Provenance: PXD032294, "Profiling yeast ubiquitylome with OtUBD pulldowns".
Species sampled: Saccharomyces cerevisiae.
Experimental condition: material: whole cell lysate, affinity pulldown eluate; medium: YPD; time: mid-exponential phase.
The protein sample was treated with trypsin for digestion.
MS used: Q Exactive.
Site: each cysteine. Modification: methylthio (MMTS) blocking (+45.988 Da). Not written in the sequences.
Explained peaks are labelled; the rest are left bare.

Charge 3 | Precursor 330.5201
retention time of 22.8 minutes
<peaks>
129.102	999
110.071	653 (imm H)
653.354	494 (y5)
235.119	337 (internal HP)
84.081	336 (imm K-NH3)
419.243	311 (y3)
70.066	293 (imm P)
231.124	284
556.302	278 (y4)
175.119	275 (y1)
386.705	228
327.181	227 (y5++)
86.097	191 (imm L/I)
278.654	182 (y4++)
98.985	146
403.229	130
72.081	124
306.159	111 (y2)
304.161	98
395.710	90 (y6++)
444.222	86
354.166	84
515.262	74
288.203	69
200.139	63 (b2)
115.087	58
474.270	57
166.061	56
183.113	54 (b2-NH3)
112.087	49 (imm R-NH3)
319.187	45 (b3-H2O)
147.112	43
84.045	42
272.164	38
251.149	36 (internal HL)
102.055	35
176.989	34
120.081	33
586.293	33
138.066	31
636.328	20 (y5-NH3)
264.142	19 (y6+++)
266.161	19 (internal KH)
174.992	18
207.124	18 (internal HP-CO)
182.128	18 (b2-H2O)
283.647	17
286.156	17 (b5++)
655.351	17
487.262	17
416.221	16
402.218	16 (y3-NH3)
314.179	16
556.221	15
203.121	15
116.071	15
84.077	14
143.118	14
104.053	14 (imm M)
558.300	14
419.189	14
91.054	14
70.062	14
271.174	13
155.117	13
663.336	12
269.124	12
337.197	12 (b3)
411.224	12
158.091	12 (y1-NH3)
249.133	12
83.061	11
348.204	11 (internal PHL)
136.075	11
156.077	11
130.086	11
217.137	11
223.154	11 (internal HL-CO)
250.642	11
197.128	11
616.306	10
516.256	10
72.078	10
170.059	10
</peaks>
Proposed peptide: AKHPHLMR, 99%
PTMs: none
Chemical formula: C43H72N16O9S
Precursor error: -0.4 ppm
Explained intensity: 57%
Order not fixed by the main ion series: A1-K2